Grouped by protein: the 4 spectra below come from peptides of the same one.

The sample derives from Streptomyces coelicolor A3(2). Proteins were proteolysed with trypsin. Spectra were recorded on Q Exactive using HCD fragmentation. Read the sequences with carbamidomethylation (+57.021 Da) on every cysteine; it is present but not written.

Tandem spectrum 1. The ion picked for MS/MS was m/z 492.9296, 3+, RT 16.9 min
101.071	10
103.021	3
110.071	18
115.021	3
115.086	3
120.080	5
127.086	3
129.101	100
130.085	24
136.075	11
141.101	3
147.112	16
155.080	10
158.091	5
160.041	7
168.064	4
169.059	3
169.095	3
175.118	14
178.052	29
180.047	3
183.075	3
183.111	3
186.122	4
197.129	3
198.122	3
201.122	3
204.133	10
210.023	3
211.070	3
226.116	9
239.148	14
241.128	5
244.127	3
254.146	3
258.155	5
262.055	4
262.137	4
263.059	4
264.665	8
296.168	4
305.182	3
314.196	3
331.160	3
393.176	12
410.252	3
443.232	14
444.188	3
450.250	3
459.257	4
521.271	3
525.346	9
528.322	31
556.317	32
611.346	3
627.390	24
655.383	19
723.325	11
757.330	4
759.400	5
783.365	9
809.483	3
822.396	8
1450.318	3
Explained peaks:
imm. Q: 101.071
y(1)-H2O: 129.101
y(1)-NH3: 130.085
y(1): 147.112
b(2)-NH3: 241.128
y(2)-H2O: 244.127
b(2): 258.155
y(2): 262.137
int(SDK): 331.160
y(3): 393.176
b(4): 443.232
y(4): 521.271
a(5): 528.322
b(5): 556.317
a(6): 627.390
b(6): 655.383
y(6): 723.325
y(7): 822.396
Ranking:
- TRQGLVVSDKMDK (99%)

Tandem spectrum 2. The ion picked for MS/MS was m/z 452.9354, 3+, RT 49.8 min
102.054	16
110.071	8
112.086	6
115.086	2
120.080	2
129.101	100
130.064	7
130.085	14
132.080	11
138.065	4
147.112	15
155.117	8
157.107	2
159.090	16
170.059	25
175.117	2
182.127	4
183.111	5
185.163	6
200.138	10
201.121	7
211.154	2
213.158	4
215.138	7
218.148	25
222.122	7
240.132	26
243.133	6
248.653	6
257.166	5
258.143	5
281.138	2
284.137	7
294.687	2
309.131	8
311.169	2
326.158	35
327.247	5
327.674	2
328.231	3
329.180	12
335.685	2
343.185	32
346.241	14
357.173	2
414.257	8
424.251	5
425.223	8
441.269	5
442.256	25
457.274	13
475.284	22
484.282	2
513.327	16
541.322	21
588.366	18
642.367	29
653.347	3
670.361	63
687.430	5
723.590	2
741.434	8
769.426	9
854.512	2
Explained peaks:
imm. E: 102.054
imm. R-NH3: 112.086
y(1)-H2O: 129.101
y(1)-NH3: 130.085
y(1): 147.112
imm. W: 159.090
int(VL-CO): 185.163
y(2)-H2O: 200.138
y(2)-NH3: 201.121
int(VL): 213.158
int(LE-CO): 215.138
y(2): 218.148
int(EK-H2O): 240.132
int(LE): 243.133
int(EK): 258.143
y(5)(2+): 294.687
int(EKA-H2O): 311.169
b(2)-NH3: 326.158
y(3)-H2O: 328.231
int(EKA): 329.180
b(5)(2+): 335.685
b(2): 343.185
y(3): 346.241
a(3): 414.257
b(3)-NH3: 425.223
int(VEVL): 441.269
b(3): 442.256
y(4)-H2O: 457.274
y(4): 475.284
int(RVVE): 484.282
a(4): 513.327
b(4): 541.322
y(5): 588.366
a(5): 642.367
b(5): 670.361
y(6): 687.430
a(6): 741.434
b(6): 769.426
Ranking:
- WRVVEVLEKAK (99%)

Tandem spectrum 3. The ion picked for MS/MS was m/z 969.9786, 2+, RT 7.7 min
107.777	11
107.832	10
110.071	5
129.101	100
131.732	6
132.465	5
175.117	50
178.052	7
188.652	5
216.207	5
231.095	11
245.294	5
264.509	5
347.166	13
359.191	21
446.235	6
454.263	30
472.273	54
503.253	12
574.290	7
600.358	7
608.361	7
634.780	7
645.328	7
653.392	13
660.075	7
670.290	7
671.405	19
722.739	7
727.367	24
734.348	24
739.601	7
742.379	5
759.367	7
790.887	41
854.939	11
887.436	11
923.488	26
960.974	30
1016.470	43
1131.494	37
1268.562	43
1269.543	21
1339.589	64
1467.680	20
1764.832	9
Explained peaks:
imm. H: 110.071
y(1): 175.117
b(2): 231.095
y(3): 347.166
b(3): 359.191
y(4): 446.235
b(4)-H2O: 454.263
b(4): 472.273
y(5): 503.253
y(6): 574.290
y(12)(2+): 634.780
y(7): 645.328
b(6)-H2O: 653.392
y(13)(2+): 670.290
b(6): 671.405
y(14)(2+): 734.348
y(8): 759.367
y(15)(2+): 790.887
y(16)(2+): 854.939
y(9): 887.436
b(8): 923.488
precursor-H2O(2+): 960.974
y(10): 1016.470
y(11): 1131.494
y(12): 1268.562
y(13): 1339.589
y(14): 1467.680
b(17): 1764.832
Ranking:
- TEKLKAHDEQNAAGVGDR (99%)

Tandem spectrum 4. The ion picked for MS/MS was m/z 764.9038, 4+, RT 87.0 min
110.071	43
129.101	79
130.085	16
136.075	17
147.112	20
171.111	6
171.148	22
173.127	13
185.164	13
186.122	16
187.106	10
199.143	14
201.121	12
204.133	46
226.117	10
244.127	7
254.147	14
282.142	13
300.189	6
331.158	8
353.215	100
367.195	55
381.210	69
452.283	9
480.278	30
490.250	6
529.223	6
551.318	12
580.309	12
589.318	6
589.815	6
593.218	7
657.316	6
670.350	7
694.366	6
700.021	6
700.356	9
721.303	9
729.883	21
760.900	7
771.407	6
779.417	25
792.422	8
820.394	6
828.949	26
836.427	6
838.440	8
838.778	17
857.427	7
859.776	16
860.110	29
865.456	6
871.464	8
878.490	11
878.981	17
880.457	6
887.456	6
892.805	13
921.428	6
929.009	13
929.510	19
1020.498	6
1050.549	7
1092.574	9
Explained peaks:
imm. H: 110.071
y(1)-H2O: 129.101
y(1)-NH3: 130.085
imm. Y: 136.075
y(1): 147.112
int(GL): 171.111
int(VV-CO): 171.148
int(TV-CO): 173.127
y(2)-H2O: 186.122
y(2)-NH3: 187.106
int(VV): 199.143
int(TV): 201.121
y(2): 204.133
int(DK): 244.127
a(3): 254.147
b(3): 282.142
int(TVV): 300.189
int(SDK): 331.158
a(4): 353.215
y(3): 367.195
b(4): 381.210
a(5): 452.283
b(5): 480.278
y(5): 551.318
y(10)(2+): 580.309
y(12)(2+): 694.366
y(13)(2+): 729.883
y(7)-H2O: 771.407
y(14)(2+): 779.417
y(21)(3+): 792.422
y(15)(2+): 828.949
b(24)(3+): 859.776
b(24)(3+) M+1: 860.110
y(8)-NH3: 871.464
y(16)(2+): 878.490
y(24)(3+): 892.805
y(17)(2+): 929.009
y(17)(2+) M+1: 929.510
Ranking:
- [-17.0265]-QGLVVSDKM[+15.9949]DKTVVVAVEDRVTHALYGK (99%)

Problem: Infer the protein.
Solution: Small ribosomal subunit protein uS17 (rpsQ, Q9L0D1).

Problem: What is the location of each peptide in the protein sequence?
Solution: TRQGLVVSDKMDK (19-31), QGLVVSDKMDKTVVVAVEDRVTHALYGK (21-48), TEKLKAHDEQNAAGVGDR (53-70), WRVVEVLEKAK (85-95).

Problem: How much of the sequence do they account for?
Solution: Sequence coverage is 62% (59 of 95 residues).